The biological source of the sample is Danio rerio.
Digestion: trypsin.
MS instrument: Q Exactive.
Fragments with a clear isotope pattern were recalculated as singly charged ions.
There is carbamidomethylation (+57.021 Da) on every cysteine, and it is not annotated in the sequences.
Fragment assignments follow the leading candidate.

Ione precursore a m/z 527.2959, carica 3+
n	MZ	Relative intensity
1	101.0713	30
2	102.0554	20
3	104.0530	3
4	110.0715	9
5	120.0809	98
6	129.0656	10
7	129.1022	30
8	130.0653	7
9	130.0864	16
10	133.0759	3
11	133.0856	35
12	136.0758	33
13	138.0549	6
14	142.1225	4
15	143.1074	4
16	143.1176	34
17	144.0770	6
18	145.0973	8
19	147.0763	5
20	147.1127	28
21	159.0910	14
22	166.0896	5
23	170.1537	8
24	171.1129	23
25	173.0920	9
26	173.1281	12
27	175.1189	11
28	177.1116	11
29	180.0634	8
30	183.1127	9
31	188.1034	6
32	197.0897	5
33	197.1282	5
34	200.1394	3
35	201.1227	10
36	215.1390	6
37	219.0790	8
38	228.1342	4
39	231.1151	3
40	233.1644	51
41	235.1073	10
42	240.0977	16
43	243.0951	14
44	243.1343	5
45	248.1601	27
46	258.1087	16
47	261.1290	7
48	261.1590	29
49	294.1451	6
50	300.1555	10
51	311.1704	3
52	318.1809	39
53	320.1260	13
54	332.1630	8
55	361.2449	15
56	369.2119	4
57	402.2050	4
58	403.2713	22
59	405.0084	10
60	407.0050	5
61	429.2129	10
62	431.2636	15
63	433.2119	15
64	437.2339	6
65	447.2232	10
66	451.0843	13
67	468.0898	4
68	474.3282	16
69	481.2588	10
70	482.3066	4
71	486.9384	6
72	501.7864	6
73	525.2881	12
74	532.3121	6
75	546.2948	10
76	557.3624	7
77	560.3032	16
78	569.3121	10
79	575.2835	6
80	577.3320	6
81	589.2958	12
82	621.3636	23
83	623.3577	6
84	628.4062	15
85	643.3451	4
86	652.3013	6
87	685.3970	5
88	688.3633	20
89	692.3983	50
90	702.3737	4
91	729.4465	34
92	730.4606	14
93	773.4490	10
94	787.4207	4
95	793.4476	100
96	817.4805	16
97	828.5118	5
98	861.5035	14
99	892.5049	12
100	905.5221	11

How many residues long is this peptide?
A total of 14 residues.

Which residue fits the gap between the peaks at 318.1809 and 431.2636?
For a gap of 113.0827, the match is leucine or isoleucine (L/I), with residue mass 113.0841.

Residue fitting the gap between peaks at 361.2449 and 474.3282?
The difference is 113.0833, which corresponds to leucine or isoleucine (L/I), residue mass 113.0841.

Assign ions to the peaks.
147.1127: y1+; 248.1601: y2+; 361.2449: y3+; 474.3282: y4+; 621.3636: y5+; 692.3983: y6+; 793.4476: y7+; 261.1590: b2+; 318.1809: b3+; 431.2636: b4+; 560.3032: b5+; 688.3633: b6+; 129.1022: y1-H2O+; 130.0864: y1-NH3+; 557.3624: y5-CH4SO+; 729.4465: y7-CH4SO+; 828.5118: y8-CH4SO+; 501.7864: y9-H2O++; 233.1644: a2+; 403.2713: a4+; 532.3121: a5+; 143.1176: internal GI-CO; 145.0973: internal TA-CO; 171.1129: internal GI; 173.0920: internal TA; 173.1281: internal VT-CO; 183.1127: internal VT-H2O; 197.1282: internal LT-H2O; 200.1394: internal QV-CO; 201.1227: internal VT; 215.1390: internal LT; 219.0790: internal AM(+15.99); 228.1342: internal QV; 240.0977: internal EQ-H2O; 243.1343: internal IE; 258.1087: internal EQ; 300.1555: internal GIE; 320.1260: internal TAM(+15.99); 332.1630: internal AM(+15.99)L; 433.2119: internal TAM(+15.99)L; 447.2232: internal FGIE; 101.0713: imm Q; 102.0554: imm E; 104.0530: imm M; 120.0809: imm F

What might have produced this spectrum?
LFGIEQVTAM(+15.99)LLTK - near certain, 99%

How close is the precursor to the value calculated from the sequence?
The computed m/z is 527.2970; the error is therefore -2.1 ppm.

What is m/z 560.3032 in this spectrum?
m/z: 560.3032 | Ion: b5+ | Description: the first 5 residues (LFGIE), charge 1+

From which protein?
Heat shock 70 kDa protein 4a (hspa4a, Q7ZU46), residues 111 to 124.